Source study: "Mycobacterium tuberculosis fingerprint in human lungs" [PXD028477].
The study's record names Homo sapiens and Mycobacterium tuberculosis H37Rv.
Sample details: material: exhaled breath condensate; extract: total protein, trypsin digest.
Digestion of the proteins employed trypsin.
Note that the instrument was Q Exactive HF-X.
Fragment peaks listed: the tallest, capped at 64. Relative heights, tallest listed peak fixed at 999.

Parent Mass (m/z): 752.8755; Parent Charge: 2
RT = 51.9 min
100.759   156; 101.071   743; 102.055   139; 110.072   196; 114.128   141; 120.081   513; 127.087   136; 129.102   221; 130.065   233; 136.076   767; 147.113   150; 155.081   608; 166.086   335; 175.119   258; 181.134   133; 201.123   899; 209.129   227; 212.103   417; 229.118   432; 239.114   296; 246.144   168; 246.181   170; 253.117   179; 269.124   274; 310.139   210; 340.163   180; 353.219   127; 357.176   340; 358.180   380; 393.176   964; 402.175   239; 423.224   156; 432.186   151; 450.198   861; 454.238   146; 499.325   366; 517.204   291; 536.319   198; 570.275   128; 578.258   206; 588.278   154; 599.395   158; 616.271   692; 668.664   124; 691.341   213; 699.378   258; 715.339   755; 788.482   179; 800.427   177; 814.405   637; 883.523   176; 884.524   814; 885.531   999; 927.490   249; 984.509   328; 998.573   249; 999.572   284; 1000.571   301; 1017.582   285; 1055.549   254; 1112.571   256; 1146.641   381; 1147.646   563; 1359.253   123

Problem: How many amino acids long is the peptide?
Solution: 15 residues in total.

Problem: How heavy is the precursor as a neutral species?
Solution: 1503.736 Da = 2 × (m/z − 1.00728).

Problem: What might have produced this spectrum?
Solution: THYDVVVLGAGPGGY
Confidence: very strong

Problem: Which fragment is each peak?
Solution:
110.072: imm(H)
136.076: imm(Y)
212.103: GPG internal
239.114: b2
269.124: GPGG internal
393.176: y4
402.175: b3
450.198: y5
517.204: b4
578.258: y7
588.278: a5
616.271: b5
691.341: y8
715.339: b6
814.405: b7
927.490: b8
984.509: b9
1055.549: b10
1112.571: b11

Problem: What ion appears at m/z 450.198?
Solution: At m/z 450.198 the ion is y5, which denotes the last 5 residues (GPGGY), charge 1+.

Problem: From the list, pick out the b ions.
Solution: b2, b3, b4, b5, b6, b7, b8, b9, b10 and b11.

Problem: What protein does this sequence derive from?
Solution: Dihydrolipoyl dehydrogenase (lpdC, P9WHH9, Mycobacterium tuberculosis), residues 2 to 16.

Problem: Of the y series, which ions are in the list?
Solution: y4, y5, y7 and y8.